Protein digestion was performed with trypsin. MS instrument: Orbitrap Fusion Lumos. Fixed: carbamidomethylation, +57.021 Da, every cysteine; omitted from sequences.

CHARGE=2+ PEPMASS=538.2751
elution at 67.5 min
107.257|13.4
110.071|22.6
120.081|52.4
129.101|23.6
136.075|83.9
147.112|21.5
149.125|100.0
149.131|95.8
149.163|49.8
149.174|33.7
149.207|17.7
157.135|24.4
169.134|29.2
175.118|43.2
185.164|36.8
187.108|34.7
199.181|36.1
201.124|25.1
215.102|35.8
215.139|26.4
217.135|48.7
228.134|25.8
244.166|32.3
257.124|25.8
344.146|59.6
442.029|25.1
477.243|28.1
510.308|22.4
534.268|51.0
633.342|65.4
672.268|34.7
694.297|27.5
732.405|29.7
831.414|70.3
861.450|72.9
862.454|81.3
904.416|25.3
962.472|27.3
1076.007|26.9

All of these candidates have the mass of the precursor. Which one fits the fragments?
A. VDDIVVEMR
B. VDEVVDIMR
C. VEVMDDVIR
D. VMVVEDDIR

B: VDEVVDIMR. Per candidate, the matched b and y ions number 5 for A, 7 for B, 1 for C and 1 for D.

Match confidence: very high, 99%
Marked peaks: 175.118 [y1]; 187.108 [a2]; 215.102 [b2]; 344.146 [b3]; 534.268 [y4]; 633.342 [y5]; 732.405 [y6]; 861.450 [y7]